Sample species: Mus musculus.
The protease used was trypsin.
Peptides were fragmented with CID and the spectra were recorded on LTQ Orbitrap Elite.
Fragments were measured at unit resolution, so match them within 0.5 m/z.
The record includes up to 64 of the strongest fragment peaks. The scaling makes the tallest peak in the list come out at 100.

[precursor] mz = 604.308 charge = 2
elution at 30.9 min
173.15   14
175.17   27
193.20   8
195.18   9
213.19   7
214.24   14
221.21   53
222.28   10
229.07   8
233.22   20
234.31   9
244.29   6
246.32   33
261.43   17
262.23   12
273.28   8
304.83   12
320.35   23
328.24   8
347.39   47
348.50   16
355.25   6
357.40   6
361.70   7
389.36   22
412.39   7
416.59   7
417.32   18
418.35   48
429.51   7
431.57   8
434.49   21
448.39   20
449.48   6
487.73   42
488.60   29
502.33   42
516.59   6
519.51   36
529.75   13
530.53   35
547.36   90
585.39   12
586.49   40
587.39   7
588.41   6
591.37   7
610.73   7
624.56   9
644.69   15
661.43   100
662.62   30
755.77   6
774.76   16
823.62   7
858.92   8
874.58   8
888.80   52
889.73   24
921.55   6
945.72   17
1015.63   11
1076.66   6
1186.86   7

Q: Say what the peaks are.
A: 175.17: y1+, 246.32: y2+, 347.39: y3+, 418.35: y4+, 547.36: y5+, 661.43: y6+, 888.80: y8+, 221.21: b2+, 320.35: b3+, 417.32: b4-NH3+, 1015.63: b10-H2O+, 193.20: a2+, 662.62: y6+ 13C, 889.73: y8+ 13C

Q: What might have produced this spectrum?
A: YGVNLNEATAR, 99%

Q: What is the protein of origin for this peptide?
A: Ankyrin repeat domain-containing protein 45 (Ankrd45, Q810N6), residues 98 to 108.

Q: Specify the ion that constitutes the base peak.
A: m/z 661.43 is due to y6+, that is, the last 6 residues (NEATAR), charge 1+.

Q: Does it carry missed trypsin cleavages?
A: The peptide contains none.